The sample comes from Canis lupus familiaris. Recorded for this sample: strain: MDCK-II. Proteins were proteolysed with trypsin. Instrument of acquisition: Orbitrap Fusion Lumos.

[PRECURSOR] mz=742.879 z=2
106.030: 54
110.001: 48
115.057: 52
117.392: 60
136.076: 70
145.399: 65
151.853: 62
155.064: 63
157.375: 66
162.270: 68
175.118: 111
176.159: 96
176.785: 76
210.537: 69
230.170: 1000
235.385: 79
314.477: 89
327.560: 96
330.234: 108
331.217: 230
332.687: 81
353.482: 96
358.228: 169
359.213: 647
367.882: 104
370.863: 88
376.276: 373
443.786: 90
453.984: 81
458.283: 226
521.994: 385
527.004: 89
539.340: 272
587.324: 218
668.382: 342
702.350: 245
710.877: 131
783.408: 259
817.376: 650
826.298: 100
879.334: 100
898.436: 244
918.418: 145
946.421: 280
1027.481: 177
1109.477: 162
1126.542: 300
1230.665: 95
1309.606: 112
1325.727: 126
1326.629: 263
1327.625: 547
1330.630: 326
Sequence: [+229.1629]-EVEDDEYK[+229.1629] 99%
Intensity explained: 56%
Marked peaks: 376.276 y1+ | 539.340 y2+ | 668.382 y3+ | 783.408 y4+ | 898.436 y5+ | 1027.481 y6+ | 1126.542 y7+ | 359.213 b1+ | 458.283 b2+ | 587.324 b3+ | 702.350 b4+ | 817.376 b5+ | 946.421 b6+ | 1109.477 b7+ | 331.217 a1+ | 136.076 imm(Y) | 230.170 whole tag